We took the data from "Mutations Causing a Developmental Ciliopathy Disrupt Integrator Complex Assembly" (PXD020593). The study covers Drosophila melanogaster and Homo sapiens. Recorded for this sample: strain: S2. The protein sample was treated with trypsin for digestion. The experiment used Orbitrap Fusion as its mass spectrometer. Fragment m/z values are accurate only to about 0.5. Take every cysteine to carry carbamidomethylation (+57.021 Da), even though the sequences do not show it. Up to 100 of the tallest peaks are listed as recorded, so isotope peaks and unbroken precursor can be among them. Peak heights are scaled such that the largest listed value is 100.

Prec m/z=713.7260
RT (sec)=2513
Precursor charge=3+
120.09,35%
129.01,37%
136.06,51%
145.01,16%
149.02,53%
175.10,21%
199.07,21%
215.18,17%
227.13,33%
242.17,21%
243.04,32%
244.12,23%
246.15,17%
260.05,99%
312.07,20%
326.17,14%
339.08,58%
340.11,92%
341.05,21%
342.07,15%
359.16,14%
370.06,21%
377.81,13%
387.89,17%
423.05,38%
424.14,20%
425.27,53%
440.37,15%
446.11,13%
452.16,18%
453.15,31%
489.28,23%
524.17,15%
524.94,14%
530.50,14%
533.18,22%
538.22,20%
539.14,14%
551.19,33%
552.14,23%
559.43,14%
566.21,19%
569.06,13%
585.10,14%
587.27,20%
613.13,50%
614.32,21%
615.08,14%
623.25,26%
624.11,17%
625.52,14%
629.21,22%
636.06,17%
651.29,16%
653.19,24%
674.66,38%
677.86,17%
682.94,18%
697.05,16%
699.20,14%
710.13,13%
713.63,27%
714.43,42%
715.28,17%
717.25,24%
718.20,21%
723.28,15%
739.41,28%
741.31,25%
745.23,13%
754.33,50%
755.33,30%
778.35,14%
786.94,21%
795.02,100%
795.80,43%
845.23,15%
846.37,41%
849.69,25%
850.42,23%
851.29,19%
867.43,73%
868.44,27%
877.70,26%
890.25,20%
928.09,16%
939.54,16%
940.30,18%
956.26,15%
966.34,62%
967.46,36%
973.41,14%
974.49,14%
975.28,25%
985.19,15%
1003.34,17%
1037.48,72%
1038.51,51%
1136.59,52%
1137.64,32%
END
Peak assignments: 175.10 -> y1 +R | 312.07 -> y2 +H | 425.27 -> y3 +L | 538.22 -> y4 +L | 653.19 -> y5 +D | 754.33 -> y6 +T | 377.81 -> y6^2 | 867.43 -> y7 +I | 1037.48 -> y9 +AV | 1136.59 -> y10 +V | 569.06 -> y10^2 | 625.52 -> y11^2 +I | 795.02 -> y14^2 +PEL | 260.05 -> b2 +MQ | 423.05 -> b3 +Y | 551.19 -> b4 +Q | 890.25 -> b7 +PEL | 1003.34 -> b8 +I | 587.27 -> b10^2 +VA | 243.04 -> b2-17 | 533.18 -> b4-18 | 136.06 -> Y immonium | 755.33 -> y6+i | 868.44 -> y7+i | 1038.51 -> y9+i | 1137.64 -> y10+i
Sequence: MQYQPELIVAVITDLLHR - confident, 99%
Mods: none
Elemental formula: C97H159N25O27S
Monoisotopic mass: 2138.1558 Da
Precursor mass error: +0.2 ppm
Bond coverage: 14 of 17
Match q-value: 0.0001
Precursor neutral mass: 2138.156 Da